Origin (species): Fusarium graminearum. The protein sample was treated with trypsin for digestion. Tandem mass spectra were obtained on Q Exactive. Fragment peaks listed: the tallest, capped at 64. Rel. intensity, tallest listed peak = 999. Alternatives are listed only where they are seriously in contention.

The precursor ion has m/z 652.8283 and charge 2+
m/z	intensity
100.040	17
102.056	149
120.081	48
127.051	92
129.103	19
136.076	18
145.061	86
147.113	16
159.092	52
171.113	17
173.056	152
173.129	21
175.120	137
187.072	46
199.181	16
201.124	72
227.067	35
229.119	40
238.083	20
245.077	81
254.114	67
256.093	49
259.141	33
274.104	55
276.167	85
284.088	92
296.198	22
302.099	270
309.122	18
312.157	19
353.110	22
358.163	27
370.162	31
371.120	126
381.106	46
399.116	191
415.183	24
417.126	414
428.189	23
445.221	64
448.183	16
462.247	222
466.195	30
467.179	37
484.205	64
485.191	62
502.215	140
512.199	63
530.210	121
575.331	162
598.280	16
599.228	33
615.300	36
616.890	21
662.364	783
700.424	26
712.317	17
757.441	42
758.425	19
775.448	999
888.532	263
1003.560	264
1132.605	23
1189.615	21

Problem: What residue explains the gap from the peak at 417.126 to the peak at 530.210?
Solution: The gap equals 113.084 and corresponds to leucine or isoleucine (L/I), which has a residue mass of 113.084.

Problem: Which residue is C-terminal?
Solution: Arginine (R).

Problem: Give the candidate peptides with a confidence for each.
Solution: N[+0.9840]GEDILSIWTR
How sure: firm

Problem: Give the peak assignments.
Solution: 102.056 is imm(E), 145.061 is a2, 159.092 is imm(W), 173.056 is b2, 173.129 is internal LS-CO, 175.120 is y1, 187.072 is internal GE, 201.124 is internal LS, 227.067 is internal ED-H2O, 229.119 is internal DI, 245.077 is internal ED, 259.141 is y2-NH3, 274.104 is a3, 276.167 is y2, 284.088 is b3-H2O, 302.099 is b3, 358.163 is internal EDI, 399.116 is b4-H2O, 415.183 is internal GEDI, 417.126 is b4, 445.221 is y3-NH3, 462.247 is y3, 502.215 is a5, 512.199 is b5-H2O, 530.210 is b5, 575.331 is y4, 662.364 is y5, 712.317 is b7-H2O, 757.441 is y6-H2O, 758.425 is y6-NH3, 775.448 is y6, 888.532 is y7, 1003.560 is y8, 1132.605 is y9, 1189.615 is y10